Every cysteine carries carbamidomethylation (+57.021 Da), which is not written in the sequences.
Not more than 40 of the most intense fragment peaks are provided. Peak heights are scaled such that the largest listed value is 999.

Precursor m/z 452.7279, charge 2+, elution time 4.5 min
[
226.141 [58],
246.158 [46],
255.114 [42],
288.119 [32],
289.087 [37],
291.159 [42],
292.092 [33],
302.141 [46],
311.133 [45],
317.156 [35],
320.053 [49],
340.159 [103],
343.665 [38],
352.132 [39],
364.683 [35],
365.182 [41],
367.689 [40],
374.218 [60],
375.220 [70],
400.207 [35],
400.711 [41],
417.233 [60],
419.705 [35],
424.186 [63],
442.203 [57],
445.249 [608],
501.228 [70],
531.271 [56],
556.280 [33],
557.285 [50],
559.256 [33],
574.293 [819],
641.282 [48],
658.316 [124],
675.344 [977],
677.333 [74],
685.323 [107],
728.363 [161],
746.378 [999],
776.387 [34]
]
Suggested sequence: SAATEAQAR (prob. 0.99)
Monoisotopic mass: 903.4410 Da | Share of listed intensity explained: 74% | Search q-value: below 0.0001 | Organism: Caulobacter vibrioides | Neutral mass: 903.441 Da
Peak labels:
y2 246.158
y3 374.218
y4 445.249
y5 574.293
y6 675.344
y7 746.378
y5-H2O 556.280
y6-NH3 658.316
y7-H2O 728.363
y7-H2O^2 364.683
y7-NH3^2 365.182
y8-H2O^2 400.207
b7-H2O 641.282

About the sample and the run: Material from Caulobacter vibrioides NA1000 was analysed. Sample conditions: strain: NA1000; medium: PYE. Proteins were cut into peptides with trypsin. Instrument of acquisition: timsTOF Pro.